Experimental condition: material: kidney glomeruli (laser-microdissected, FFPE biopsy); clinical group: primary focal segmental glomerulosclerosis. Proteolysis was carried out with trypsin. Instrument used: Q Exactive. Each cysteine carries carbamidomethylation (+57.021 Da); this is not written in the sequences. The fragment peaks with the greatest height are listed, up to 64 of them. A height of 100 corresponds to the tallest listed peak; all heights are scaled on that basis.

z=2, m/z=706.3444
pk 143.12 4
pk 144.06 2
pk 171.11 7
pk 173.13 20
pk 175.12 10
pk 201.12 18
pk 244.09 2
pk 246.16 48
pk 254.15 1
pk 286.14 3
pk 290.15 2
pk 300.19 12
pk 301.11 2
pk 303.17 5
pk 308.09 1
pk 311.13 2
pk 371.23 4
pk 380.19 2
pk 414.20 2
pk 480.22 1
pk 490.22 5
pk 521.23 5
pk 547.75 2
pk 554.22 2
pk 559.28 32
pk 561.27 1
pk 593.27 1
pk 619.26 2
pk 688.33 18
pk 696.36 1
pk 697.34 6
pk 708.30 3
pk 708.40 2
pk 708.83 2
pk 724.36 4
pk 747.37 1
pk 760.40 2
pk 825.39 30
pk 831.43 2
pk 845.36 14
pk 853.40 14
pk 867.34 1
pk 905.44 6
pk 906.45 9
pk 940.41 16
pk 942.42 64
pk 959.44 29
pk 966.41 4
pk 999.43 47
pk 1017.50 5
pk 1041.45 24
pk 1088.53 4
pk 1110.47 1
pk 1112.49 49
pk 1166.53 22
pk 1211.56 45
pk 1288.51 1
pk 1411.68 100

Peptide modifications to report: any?
None.

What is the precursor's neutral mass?
Using (m/z − 1.00728) × 2, the mass is 1410.674 Da.

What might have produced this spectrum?
SIVATDHEPTDAR
Probability: 99%

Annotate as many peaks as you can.
1411.68 parent
1112.49 y10
246.16 y2
1211.56 y11
559.28 y5
825.39 y7
1041.45 y9
1166.53 b11
173.13 a2
201.12 b2
688.33 y6
940.41 y8
853.40 b8
300.19 b3
175.12 y1
171.11 internal-VA
697.34 parent-H2O^2
521.23 y9^2
371.23 b4
724.36 b7
143.12 internal-VA-CO
547.75 y10-H2O^2
696.36 a7